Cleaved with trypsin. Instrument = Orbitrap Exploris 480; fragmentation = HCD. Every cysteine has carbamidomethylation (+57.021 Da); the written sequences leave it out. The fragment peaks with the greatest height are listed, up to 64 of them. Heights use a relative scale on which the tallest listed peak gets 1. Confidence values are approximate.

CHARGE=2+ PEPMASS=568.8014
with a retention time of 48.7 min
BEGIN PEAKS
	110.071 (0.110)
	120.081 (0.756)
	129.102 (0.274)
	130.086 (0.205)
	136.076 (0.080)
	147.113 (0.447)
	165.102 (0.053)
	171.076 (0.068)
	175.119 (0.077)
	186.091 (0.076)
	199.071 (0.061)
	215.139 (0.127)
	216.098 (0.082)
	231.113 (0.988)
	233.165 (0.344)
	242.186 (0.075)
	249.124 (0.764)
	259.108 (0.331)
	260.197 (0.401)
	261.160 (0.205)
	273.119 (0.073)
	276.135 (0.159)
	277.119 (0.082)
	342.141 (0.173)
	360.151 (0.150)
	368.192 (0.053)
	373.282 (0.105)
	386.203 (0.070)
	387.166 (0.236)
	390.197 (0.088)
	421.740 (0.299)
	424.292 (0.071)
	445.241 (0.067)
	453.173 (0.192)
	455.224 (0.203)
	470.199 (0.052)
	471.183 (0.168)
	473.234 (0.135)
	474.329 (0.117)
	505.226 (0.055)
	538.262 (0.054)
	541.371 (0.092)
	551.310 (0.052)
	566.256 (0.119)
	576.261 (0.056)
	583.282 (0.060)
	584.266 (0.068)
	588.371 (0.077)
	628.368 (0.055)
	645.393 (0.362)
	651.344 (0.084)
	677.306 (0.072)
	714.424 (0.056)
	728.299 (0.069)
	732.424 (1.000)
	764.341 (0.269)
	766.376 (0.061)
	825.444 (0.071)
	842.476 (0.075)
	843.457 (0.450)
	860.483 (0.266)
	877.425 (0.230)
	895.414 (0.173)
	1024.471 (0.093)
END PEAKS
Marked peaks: 147.113 (y1), 260.197 (y2), 373.282 (y3), 474.329 (y4), 588.371 (y5), 645.393 (y6), 732.424 (y7), 860.483 (y8), 277.119 (b2), 129.102 (y1-H2O), 130.086 (y1-NH3), 242.186 (y2-H2O), 628.368 (y6-NH3), 842.476 (y8-H2O), 843.457 (y8-NH3), 421.740 (y8-H2O 2+), 259.108 (b2-H2O), 387.166 (b3-H2O), 249.124 (a2), 215.139 (TI internal), 216.098 (QS internal), 273.119 (QSG internal), 276.135 (FQ internal), 360.151 (SGNT internal), 386.203 (GNTI internal), 120.081 (imm. F)
First choice: EFQSGNTIIK, very strong, 99%
Chemical formula: C50H81N13O17; Monoisotopic mass: 1135.5873 Da; Precursor mass error: +0.8 ppm; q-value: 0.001; Order taken from the database: E1-F2